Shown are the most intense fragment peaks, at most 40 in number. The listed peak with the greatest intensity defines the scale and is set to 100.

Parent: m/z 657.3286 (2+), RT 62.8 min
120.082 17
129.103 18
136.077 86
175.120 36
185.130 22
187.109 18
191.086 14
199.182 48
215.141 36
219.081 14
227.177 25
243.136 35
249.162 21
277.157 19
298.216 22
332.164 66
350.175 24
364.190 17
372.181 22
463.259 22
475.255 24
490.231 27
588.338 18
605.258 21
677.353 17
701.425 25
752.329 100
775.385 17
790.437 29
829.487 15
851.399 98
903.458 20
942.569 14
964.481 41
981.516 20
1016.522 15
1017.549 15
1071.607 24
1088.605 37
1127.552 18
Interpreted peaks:
- 752.329: y6
- 851.399: y7
- 136.077: Imm-Y
- 332.164: b3-H2O
- 964.481: y8
- 175.120: y1
- 490.231: y4
- 350.175: b3
- 463.259: b4
- 605.258: y5
- 249.162: internal YL-CO
- 277.157: internal YL
- 187.109: b2
- 1127.552: y9
- 120.082: Imm-F
- 364.190: internal SYL
Peptide call: VSYLVFDEADR
ID confidence: 99%
Modified residues: none | Formula: C59H88N14O20 | Monoisotopic mass: 1312.6299 Da | Precursor mass error: +9.7 ppm | Intensity explained: 54% | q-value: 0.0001 | Protein: ATP-dependent RNA helicase DDX42 (DDX42, Q86XP3) | Position in protein: 401-411 | Protein's organism: Homo sapiens | Neutral mass: 1312.643 Da | Residues the ladder does not order: V1-S2, E8-D10

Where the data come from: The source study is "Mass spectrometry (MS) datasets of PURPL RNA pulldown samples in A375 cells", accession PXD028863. Species sampled: Homo sapiens. Sample details: strain: A375; material: cell lysate; treatment: RNA pulldown bait EGFP RNA (control); extract: RNA pulldown, in-gel trypsin digest. Proteolysis: trypsin. Instrument used: Orbitrap Fusion. Fragmentation used: HCD.